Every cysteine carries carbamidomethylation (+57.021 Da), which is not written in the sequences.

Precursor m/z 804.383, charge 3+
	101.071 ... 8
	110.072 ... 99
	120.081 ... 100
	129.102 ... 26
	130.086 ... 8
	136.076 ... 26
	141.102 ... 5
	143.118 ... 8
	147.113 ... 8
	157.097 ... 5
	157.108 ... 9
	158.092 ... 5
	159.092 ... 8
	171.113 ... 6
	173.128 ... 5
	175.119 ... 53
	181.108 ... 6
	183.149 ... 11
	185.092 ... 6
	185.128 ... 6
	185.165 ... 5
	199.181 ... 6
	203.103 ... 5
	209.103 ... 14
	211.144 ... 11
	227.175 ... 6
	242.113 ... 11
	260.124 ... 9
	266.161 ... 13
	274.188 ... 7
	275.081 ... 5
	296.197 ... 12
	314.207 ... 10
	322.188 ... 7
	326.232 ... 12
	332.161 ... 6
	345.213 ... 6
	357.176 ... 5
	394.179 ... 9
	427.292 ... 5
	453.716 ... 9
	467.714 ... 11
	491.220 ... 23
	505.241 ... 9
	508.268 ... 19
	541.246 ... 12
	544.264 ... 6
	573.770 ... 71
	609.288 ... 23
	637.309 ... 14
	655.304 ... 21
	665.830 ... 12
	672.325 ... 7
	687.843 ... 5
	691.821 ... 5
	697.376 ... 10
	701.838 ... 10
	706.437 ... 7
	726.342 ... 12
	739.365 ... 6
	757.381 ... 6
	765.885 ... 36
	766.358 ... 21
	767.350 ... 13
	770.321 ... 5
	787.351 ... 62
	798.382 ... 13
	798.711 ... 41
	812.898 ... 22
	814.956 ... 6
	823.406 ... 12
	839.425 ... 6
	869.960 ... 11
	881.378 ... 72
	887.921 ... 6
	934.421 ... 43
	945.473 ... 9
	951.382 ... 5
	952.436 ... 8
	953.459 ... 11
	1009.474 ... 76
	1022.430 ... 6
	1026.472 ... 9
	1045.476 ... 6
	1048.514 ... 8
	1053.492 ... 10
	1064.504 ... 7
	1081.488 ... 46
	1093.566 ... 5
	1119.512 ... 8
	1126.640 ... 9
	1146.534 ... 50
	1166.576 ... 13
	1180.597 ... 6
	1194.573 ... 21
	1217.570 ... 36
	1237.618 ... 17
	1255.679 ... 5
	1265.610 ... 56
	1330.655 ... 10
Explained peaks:
120.08	F immonium
110.07	H immonium
1009.47	y7
881.38	y6
573.77	y8^2+
787.35	b6
1265.61	b10
175.12	y1
1146.53	y8
1081.49	b8
934.42	b7
798.71	p-NH3^3+
765.89	b12^2+
1217.57	y9
609.29	y9^2+
812.90	y12^2+
766.36	y5
1194.57	b9
655.30	b5-NH3
508.27	y3
1237.62	a10
637.31	y4
209.10	internal AH
266.16	internal HK
1166.58	a9
798.38	p-H2O^3+
541.25	b8^2+
665.83	y10^2+
823.41	b13^2+
467.71	b7^2+
1330.66	y10
1053.49	a8
701.84	b11^2+
505.24	y7^2+
394.18	b6^2+
157.11	y1-H2O
1119.51	y17-NH3^2+
159.09	W immonium
952.44	b15^2+
101.07	Q immonium
672.33	b5
322.19	y2
1045.48	b16^2+
544.26	b4
739.37	y11^2+
887.92	b14^2+
185.13	internal LA
181.11	internal AH-CO
770.32	b6-NH3
158.09	y1-NH3
Peptide matches:
#1 RQQMQDFFLAHKDEEWFR 0.99
Mods: none | Monoisotopic mass: 2410.1277 Da | Share of listed intensity explained: 74% | From protein: Serrate RNA effector molecule homolog (SRRT, Q9BXP5) | Residues: 181-198 | Organism: Homo sapiens | Order not fixed by the main ion series: R1-M4

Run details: Organism: Homo sapiens. Sample details: material: bladder tissue; method: LC-MS/MS, Q Exactive HF. Enzymatic digestion was performed using trypsin. Peptide fragmentation: HCD.